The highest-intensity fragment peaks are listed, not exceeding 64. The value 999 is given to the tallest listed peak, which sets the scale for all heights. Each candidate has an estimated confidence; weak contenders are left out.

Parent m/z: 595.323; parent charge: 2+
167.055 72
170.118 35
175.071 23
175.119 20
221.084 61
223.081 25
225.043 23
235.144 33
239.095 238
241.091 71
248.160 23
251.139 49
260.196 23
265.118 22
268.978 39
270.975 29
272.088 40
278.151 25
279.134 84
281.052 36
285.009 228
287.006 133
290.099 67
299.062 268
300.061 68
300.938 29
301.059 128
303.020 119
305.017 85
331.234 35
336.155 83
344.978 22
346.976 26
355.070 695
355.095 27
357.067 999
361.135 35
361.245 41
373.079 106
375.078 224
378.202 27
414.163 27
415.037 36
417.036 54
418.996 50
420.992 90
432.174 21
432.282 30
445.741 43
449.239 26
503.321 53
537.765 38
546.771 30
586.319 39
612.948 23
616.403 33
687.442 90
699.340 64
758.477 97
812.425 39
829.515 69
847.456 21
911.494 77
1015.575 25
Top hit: SSDAAAALAAK(hib)K
Chance of being right: 0.35
Fragment assignments: 175.07 -> b2+, 272.09 -> b3-H2O+, 290.10 -> b3+, 361.14 -> b4+, 361.25 -> y2+, 414.16 -> b5-H2O+, 432.17 -> b5+, 432.28 -> y3+, 503.32 -> y4+, 586.32 -> precursor-H2O++, 616.40 -> y5+, 687.44 -> y6+, 758.48 -> y7+, 829.52 -> y8+, 1015.58 -> y10+

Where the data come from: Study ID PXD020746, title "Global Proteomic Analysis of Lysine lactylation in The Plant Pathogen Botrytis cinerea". Sample details: organism: Botrytis cinerea; strain: B05.10; material: mycelium; genotype: wild type; medium: YEPD; extract: anti-lactyllysine enriched tryptic peptides. Proteins were proteolysed with trypsin. The mass spectrometer used was Q Exactive HF, with HCD as the fragmentation method.